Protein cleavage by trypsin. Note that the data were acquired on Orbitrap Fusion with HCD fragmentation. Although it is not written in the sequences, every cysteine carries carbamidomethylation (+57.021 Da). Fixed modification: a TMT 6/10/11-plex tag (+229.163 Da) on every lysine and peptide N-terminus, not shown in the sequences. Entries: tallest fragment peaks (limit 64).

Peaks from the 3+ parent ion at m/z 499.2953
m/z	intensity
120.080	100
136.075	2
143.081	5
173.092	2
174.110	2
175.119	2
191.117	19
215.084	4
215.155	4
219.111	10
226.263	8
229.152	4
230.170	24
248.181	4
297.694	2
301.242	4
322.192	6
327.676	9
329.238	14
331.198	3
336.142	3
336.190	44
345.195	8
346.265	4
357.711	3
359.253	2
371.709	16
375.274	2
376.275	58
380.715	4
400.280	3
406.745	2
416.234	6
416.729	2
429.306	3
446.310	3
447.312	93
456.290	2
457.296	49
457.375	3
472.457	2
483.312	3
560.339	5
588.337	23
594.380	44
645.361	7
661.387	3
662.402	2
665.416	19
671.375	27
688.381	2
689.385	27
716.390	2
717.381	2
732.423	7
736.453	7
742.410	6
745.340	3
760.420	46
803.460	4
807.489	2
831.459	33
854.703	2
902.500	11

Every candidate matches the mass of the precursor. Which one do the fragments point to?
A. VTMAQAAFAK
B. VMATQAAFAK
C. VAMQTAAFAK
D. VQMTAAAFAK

VQMTAAAFAK, choice D. b and y ions with a match: 10 for A, 10 for B, 11 for C and 14 for D.

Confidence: very strong
Peak labels:
m/z 120.080: imm F
m/z 447.312: y2+
m/z 376.275: y1+
m/z 457.296: b2+
m/z 760.420: b5+
m/z 594.380: y3+
m/z 831.459: b6+
m/z 671.375: b4-H2O+
m/z 689.385: b4+
m/z 230.170: intact tag
m/z 588.337: b3+
m/z 191.117: int(AF-CO)
m/z 665.416: y4+
m/z 329.238: b1+
m/z 902.500: b7+
m/z 219.111: int(AF)
m/z 732.423: a5+
m/z 736.453: y5+
m/z 742.410: b5-H2O+
m/z 560.339: a3+
m/z 143.081: int(AA)
m/z 301.242: a1+
m/z 803.460: a6+
m/z 661.387: a4+
m/z 429.306: a2+
m/z 297.694: y3++
m/z 173.092: int(TA)
m/z 807.489: y6+